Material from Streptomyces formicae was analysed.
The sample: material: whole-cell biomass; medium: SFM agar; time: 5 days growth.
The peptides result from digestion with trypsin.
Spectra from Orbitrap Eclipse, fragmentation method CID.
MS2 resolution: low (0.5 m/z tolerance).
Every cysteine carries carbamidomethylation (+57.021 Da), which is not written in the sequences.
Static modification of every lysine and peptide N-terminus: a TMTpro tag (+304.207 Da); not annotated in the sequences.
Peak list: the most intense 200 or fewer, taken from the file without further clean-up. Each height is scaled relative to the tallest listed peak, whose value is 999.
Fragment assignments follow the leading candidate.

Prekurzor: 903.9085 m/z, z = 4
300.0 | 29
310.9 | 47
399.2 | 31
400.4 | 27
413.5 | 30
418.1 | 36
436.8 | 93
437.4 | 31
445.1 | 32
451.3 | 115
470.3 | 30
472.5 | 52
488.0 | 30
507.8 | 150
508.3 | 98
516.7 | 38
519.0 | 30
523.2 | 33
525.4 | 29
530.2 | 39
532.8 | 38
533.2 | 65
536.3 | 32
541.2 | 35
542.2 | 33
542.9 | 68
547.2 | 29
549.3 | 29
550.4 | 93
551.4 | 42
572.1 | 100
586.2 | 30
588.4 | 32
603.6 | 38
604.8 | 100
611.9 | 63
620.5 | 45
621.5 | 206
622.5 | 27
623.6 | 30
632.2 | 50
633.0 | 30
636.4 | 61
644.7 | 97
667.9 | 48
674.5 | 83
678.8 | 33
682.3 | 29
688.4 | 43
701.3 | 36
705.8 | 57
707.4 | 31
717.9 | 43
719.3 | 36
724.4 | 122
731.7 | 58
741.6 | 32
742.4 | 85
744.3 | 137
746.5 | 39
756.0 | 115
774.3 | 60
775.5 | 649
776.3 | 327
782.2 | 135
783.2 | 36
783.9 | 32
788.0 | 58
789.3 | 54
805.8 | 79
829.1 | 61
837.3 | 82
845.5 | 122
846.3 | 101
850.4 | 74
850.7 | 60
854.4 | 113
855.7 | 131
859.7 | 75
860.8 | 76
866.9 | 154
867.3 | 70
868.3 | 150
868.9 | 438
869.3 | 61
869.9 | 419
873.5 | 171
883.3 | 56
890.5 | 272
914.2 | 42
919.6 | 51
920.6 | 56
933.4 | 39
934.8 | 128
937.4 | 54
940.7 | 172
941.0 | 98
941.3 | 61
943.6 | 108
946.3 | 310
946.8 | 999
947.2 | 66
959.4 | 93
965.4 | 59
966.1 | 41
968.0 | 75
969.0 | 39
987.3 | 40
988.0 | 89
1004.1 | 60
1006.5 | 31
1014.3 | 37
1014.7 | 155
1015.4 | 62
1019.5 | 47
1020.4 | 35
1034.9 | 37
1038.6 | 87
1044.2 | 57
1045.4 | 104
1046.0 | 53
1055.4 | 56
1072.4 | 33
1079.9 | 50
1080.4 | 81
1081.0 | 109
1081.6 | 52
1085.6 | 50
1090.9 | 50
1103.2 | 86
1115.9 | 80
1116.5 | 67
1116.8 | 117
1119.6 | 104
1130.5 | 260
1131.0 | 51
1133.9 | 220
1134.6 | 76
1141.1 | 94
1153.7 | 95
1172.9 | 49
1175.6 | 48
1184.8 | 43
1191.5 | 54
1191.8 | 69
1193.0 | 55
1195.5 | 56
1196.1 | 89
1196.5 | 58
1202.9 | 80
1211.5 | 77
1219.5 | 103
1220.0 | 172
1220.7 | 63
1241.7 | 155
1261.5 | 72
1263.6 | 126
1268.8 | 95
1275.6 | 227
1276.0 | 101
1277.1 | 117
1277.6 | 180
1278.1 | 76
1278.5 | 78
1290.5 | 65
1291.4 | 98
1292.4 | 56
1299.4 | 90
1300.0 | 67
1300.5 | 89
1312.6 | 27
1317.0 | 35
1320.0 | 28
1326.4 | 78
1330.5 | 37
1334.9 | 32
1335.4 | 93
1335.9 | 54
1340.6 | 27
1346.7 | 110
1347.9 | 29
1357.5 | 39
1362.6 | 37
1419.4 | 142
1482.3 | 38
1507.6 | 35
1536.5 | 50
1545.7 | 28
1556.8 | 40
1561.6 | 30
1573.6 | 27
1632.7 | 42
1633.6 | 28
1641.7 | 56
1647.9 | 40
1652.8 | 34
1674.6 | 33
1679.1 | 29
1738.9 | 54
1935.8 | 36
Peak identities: y(8) = 890.5 | y(21) 2+ = 1133.9 | y(23) 2+ = 1220.0 | y(25) 2+ = 1335.4 | y(27) 2+ = 1419.4 | y(27) 3+ = 946.8 | b(4) = 775.5 | b(6) = 943.6 | b(7) = 1014.7 | b(10) = 1346.7 | b(19) 2+ = 1196.1 | y(8)-NH3 = 873.5 | y(9)-H2O = 959.4 | b(10) isotope = 1347.9
Likeliest peptide: IDLEPAACGDPN[Deamidated]CEADHGYTGSSTADDLSLR (about even, 50%); else IDLEPAACGDPNCEADHGYTGSSTADDLSLR with an M+1 precursor (less likely, 20%)
A deamidated peptide is hard to tell from a heavier isotope of the unmodified one.
Measured neutral mass: 3611.605 Da